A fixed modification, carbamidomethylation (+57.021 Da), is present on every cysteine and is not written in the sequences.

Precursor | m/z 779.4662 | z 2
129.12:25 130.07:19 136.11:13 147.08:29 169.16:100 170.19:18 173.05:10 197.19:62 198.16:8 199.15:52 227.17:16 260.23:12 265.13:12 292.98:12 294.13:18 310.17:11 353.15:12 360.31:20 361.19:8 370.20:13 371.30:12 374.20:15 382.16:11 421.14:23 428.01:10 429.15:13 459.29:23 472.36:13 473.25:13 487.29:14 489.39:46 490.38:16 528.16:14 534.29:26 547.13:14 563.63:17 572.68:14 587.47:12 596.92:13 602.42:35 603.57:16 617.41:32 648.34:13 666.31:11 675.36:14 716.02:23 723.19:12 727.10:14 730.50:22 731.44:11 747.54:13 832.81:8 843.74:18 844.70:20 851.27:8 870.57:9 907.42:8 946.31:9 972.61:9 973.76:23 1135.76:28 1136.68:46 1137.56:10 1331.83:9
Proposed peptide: LLPVYEQILTQLK [0.99]
Mods: none | Precursor error: +0.0 ppm | Intensity explained: 29% | Backbone bonds with an ion: 8 of 12 | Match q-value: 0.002
Interpreted peaks:
129.12 25 y1-H2O
130.07 19 ?
136.11 13 Y immonium
147.08 29 y1
169.16 100 ?
170.19 18 ?
173.05 10 ?
197.19 62 ?
198.16 8 ?
199.15 52 a2
227.17 16 b2
260.23 12 y2
265.13 12 ?
292.98 12 ?
294.13 18 ?
310.17 11 ?
353.15 12 ?
360.31 20 ?
361.19 8 ?
370.20 13 ?
371.30 12 ?
374.20 15 ?
382.16 11 ?
421.14 23 ?
428.01 10 ?
429.15 13 ?
459.29 23 ?
472.36 13 y4-NH3
473.25 13 ?
487.29 14 ?
489.39 46 y4
490.38 16 y4 isotope
528.16 14 ?
534.29 26 ?
547.13 14 ?
563.63 17 ?
572.68 14 ?
587.47 12 ?
596.92 13 ?
602.42 35 y5
603.57 16 y5 isotope
617.41 32 ?
648.34 13 ?
666.31 11 ?
675.36 14 ?
716.02 23 ?
723.19 12 y12 2+
727.10 14 ?
730.50 22 ?
731.44 11 ?
747.54 13 ?
832.81 8 ?
843.74 18 y7 or b7
844.70 20 ?
851.27 8 ?
870.57 9 ?
907.42 8 ?
946.31 9 ?
972.61 9 y8
973.76 23 ?
1135.76 28 y9
1136.68 46 ?
1137.56 10 ?
1331.83 9 y11

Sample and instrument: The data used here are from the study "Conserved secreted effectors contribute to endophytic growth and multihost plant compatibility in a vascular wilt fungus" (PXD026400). organism=Fusarium oxysporum f. sp. lycopersici 4287. The study looks for fungal effectors (Early Root Compatibility effectors) that Fusarium oxysporum secretes during early growth on host and non-host plant roots. Secreted proteins were profiled by LC-MS/MS from apoplastic fluid of infected tomato roots or from fungal culture filtrate. Only one run, likely a culture filtrate sample, is included here. Recorded for this sample: strain: 4287; extract: secreted proteins, 3 kDa cutoff concentrate, in-gel trypsin digest. Peptides were generated by digestion with trypsin. The mass spectrometer used for acquisition was LTQ Orbitrap Elite. Expect fragment mass errors of up to 0.5 m/z.